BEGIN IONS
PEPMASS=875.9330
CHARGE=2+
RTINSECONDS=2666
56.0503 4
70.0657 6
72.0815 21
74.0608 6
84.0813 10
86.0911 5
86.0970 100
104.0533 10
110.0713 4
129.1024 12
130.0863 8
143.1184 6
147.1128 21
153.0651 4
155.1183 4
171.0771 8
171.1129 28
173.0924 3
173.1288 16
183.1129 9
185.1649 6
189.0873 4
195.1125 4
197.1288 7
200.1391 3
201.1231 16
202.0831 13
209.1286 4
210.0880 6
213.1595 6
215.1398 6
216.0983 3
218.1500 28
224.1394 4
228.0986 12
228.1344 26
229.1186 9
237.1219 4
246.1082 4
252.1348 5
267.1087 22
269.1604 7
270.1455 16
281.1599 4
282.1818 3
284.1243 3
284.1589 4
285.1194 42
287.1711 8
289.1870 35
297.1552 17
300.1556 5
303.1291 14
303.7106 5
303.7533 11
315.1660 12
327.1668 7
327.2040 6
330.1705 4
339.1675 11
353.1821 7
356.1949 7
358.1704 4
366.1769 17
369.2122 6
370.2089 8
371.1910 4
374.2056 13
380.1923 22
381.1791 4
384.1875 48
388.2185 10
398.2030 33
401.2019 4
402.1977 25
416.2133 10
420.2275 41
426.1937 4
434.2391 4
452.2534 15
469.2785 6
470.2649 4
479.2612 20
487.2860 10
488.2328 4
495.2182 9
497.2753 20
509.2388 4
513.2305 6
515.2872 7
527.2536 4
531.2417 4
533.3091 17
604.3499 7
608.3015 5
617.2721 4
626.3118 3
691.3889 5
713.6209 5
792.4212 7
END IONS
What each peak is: y1 147.1128, y2 218.1500, y3 289.1870, y4 420.2275, y5 533.3091, y6 604.3499, y8 792.4212, b2 171.1129, b3 228.1344, b4 315.1660, b5 416.2133, b6 515.2872, y1-H2O 129.1024, y1-NH3 130.0863, y2-NH3 201.1231, b4-H2O 297.1552, b5-H2O 398.2030, b6-H2O 497.2753, b7-H2O 626.3118, a2 143.1184, a3 200.1391, a4 287.1711, a5 388.2185, a6 487.2860, internal-ST-H2O 171.0771, internal-ST 189.0873, internal-GGS 202.0831, internal-GST-H2O 228.0986, internal-VE 229.1186, internal-GST 246.1082, internal-VEA 300.1556, internal-GGST 303.1291, internal-TVEA 401.2019, imm. V 72.0815, imm. T 74.0608, imm. K-NH3 84.0813, imm. L/I 86.0970, imm. M 104.0533
Possible identities: {"IGGSTVEAEDTSALMAAK": 0.99}
Formula: C72H123N19O29S; Calculated mass: 1749.8455 Da; Error: +3.4 ppm; Matched intensity: 54%; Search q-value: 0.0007; Measured neutral mass: 1749.851 Da; Cleavage: one end was not made by the enzyme; Order not fixed by the main ion series: I1-G2, E7-D10, T11-S12

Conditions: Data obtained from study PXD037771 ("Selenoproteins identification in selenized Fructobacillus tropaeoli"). The sample originates from Fructobacillus tropaeoli. Recorded for this sample: strain: CRL 2034; material: cell-free extract; medium: MRSf; time: 24 h growth; extract: size-exclusion chromatography selenium peak fraction, trypsin digest. The sample was digested using trypsin. MS/MS on Q Exactive HF, fragmentation by HCD.